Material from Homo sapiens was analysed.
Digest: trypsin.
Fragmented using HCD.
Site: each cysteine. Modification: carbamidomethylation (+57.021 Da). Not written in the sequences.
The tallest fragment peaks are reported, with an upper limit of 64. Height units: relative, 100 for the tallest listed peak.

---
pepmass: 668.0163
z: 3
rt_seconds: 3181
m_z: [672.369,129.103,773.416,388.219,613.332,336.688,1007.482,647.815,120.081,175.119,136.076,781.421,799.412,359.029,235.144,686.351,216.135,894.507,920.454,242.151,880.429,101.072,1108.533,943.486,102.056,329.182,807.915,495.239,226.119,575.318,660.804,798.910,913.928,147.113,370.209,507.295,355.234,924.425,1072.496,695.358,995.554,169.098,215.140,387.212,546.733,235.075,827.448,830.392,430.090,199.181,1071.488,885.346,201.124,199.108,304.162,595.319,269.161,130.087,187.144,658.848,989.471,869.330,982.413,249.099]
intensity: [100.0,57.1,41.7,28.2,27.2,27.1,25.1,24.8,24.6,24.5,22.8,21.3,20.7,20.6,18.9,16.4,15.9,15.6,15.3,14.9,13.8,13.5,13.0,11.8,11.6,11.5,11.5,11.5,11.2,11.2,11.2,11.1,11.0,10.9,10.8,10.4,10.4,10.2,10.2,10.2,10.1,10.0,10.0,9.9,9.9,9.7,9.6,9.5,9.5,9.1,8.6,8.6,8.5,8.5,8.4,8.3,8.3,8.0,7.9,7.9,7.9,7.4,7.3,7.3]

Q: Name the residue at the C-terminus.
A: R, arginine.

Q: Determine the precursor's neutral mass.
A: With 1.00728 as the proton mass, (m/z − 1.00728) × 3 = 2001.027 Da.

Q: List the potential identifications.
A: SKATPGAPALTSM[Oxidation]TPTAVER
Match confidence: firm, 99%

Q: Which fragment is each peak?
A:
ion	m/z
y6	672.369
y7	773.416
b4	388.219
b7	613.332
y6 2+	336.688
y9	1007.482
y1	175.119
b9	781.421
y16-H2O 2+ M+1	799.412
y13-H2O 2+	686.351
b2	216.135
b10	894.507
y8	920.454
y10	1108.533
y9-CH4SO	943.486
E immonium	102.056
y16 2+	807.915
y9-H2O 2+	495.239
internal PGA	226.119
y5	575.318
y16-H2O 2+	798.910
b4-H2O	370.209
internal PGAPAL	507.295
y13 2+	695.358
b11	995.554
internal AP	169.098
internal LT	215.140
y7 2+	387.212
internal SM[Oxidation]	235.075
b2-NH3	199.108
y2	304.162
b7-H2O	595.319
b3-H2O	269.161
internal LT-CO	187.144
y9-H2O	989.471

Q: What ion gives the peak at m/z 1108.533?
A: m/z 1108.533 is identified as y10, representing the last 10 residues (TSMTPTAVER), charge 1+.

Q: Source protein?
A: Protein HIRA (HIRA, P54198), residues 573 to 592.

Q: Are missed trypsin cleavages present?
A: n = 1; after K2.

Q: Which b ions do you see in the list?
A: b2, b4, b7, b9, b10 and b11.